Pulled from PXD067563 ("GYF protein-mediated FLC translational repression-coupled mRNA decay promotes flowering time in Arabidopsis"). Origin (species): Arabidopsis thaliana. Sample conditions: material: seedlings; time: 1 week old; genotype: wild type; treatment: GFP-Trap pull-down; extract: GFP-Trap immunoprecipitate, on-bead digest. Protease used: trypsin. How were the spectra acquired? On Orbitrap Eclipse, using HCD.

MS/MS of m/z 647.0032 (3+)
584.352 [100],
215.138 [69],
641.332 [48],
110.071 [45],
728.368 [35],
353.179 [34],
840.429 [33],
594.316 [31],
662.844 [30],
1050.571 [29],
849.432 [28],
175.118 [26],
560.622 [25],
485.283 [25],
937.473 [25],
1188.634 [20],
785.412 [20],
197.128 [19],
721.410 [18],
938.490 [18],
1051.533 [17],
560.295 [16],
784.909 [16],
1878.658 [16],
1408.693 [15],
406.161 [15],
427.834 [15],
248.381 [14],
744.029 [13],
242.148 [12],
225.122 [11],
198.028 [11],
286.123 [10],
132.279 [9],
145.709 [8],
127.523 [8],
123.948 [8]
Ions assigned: 175.12 is y1 +R; 584.35 is y5; 721.41 is y6 +H; 937.47 is y8 +SE; 1050.57 is y9 +L; 594.32 is y10++ +H; 662.84 is y11++ +H; 728.37 is y12++ +M; 784.91 is y13++ +I; 840.43 is y14-NH3++; 225.12 is b2-H2O; 353.18 is b3-H2O; 215.14 is a2; 641.33 is parent-NH3+++; 242.15 is int(IQ); 110.07 is Imm-H; 785.41 is y13++ iso1
Best candidate: EIQIMHHLSEHPNVVR
Chance of being right: 99%
Mods: none
Chemical formula: C84H135N27O24S
Calculated mass: 1937.9894 Da
Error: -0.8 ppm
Explained intensity: 65%
Bond coverage: 9 of 15
Residues the ladder does not order: E1-Q3, S9-E10, P12-V15